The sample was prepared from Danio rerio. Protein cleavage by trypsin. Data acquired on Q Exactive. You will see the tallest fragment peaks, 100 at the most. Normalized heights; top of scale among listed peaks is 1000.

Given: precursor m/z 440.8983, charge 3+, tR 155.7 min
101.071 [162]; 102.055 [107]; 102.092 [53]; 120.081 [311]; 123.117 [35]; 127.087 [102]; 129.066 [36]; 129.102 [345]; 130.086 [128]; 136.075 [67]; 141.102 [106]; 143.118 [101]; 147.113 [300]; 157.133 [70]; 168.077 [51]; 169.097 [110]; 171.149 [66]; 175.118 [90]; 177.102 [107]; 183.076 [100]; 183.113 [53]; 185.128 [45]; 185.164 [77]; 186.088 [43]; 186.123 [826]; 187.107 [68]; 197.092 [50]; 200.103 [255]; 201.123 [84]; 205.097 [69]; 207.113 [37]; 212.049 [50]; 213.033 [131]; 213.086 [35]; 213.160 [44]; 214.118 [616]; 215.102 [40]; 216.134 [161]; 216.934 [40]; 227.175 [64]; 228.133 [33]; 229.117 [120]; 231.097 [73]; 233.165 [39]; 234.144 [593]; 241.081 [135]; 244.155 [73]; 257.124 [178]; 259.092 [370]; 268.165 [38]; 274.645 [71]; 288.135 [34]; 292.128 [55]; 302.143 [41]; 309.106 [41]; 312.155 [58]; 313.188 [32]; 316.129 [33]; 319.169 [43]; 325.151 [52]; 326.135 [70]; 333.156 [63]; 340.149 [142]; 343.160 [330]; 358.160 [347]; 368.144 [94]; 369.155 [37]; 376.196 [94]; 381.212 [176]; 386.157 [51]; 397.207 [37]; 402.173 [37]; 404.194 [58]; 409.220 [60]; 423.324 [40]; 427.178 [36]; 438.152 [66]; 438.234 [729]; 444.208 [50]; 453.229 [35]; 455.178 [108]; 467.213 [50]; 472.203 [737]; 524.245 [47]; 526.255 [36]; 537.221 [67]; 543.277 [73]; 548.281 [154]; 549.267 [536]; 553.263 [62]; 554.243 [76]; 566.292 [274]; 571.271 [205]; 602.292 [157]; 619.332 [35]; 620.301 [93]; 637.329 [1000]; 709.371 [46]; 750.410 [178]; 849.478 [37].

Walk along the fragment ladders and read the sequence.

The precursor sits at m/z 440.8983 with charge 3+, so the neutral mass is 1319.673 Da.

From a start of water plus a proton (19.018), the y ions read from the C-terminal end:
y1 147.113: +128.095 = K
y2 234.144: +87.031 = S
y3 381.212: +147.068 = F
y4 438.234: +57.022 = G
y5 566.292: +128.058 = Q
y6 637.329: +71.037 = A
y7 750.410: +113.081 = L/I
y8 849.478: +99.068 = V
Going from the last y ion to the whole peptide (MH+): 471.20 = a gap (residues unknown)

The b-ion series, read from the N-terminus, with a start of 1.007 (one proton):
b2 214.118: +213.111 = tentatively G + R, or N + V, order unknown
b3 343.160: +129.042 = E
b4 472.203: +129.043 = E
b5 571.271: +99.068 = V

Result: <213.111>EEVLAQGFSK, incomplete where a mass is shown. L = Leu or Ile.

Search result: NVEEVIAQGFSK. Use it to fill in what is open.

213.111 = NV (calculated 213.111)
The whole peptide comes to 1319.672 Da, against 1319.673 measured.

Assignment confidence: high
Ion assignments:
637.329 y6
186.123 a2
472.203 b4
438.234 y4
214.118 b2
234.144 y2
549.267 y5-NH3
259.092 internal EE
358.160 internal VEE
129.102 y1-H2O
343.160 b3
120.081 imm(F)
147.113 y1
566.292 y5
200.103 internal AQ
571.271 b5
750.410 y7
257.124 internal AQG
381.212 y3
101.071 imm(Q)
216.134 y2-H2O
548.281 y5-H2O
340.149 internal VEE-H2O
241.081 internal EE-H2O
130.086 y1-NH3
229.117 internal VE
455.178 b4-NH3
177.102 internal GF-CO
102.055 imm(E)
620.301 y6-NH3
201.123 internal VE-CO
185.164 internal VI-CO
554.243 b5-NH3
543.277 a5
231.097 internal EE-CO
274.645 y5-H2O++
157.133 internal IA-CO
326.135 b3-NH3
205.097 internal GF
333.156 internal QGF
553.263 b5-H2O
404.194 internal AQGF
292.128 internal GFS
325.151 b3-H2O
444.208 a4
197.092 b2-NH3
185.128 internal IA
213.160 internal VI
186.088 internal QG
319.169 y6++
849.478 y8
313.188 internal IAQ